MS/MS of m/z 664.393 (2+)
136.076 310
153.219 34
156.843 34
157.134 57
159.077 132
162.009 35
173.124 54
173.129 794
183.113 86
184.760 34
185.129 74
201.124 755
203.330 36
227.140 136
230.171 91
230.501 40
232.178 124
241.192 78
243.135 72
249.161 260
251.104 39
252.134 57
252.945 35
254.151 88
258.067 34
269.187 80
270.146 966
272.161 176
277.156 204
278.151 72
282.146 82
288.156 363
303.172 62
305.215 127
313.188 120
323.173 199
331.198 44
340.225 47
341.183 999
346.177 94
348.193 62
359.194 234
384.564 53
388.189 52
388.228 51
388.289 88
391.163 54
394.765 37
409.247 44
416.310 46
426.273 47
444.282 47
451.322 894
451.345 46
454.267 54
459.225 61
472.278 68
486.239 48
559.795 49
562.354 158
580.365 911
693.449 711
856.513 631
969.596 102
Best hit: SLSAIYLEK[+304.2071] (confidence 0.99)
Molecular formula: C55[13C]7H103N11[15N]2O18
Theoretical neutral mass: 1326.7720 Da
Matched intensity: 80%
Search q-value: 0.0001
Source protein: Plectin (Plec, Q9QXS1)
Taxon: Mus musculus
Neutral mass: 1326.771 Da
Residues the ladder does not order: S1-L2
Explained peaks: immonium Y (136.076) | int. AI-CO (157.134) | int. SA (159.077) | a2+ (173.129) | b2-H2O+ (183.113) | int. AI (185.129) | b2+ (201.124) | int. LE (243.135) | int. IY-CO (249.161) | int. LSA-H2O (254.151) | b3-H2O+ (270.146) | int. LSA (272.161) | int. IY (277.156) | b3+ (288.156) | intact tag (305.215) | a4+ (331.198) | b4-H2O+ (341.183) | int. AIY (348.193) | b4+ (359.194) | a5+ (444.282) | y1+ (451.322) | b5-H2O+ (454.267) | b5+ (472.278) | y2-H2O+ (562.354) | y2+ (580.365) | y3+ (693.449) | y4+ (856.513) | y5+ (969.596)

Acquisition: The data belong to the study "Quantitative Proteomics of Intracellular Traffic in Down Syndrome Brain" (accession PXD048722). The material is from Mus musculus. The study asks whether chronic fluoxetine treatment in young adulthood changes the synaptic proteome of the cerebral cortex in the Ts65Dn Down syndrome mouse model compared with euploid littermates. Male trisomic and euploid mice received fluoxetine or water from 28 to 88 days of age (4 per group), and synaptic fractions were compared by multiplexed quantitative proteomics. Recorded for this sample: strain: Ts65Dn x B6C3F1 offspring; material: cerebral cortex synaptic fraction; extract: Triton-insoluble synaptic fraction. Digestion: trypsin. The mass spectrometer was Orbitrap Fusion.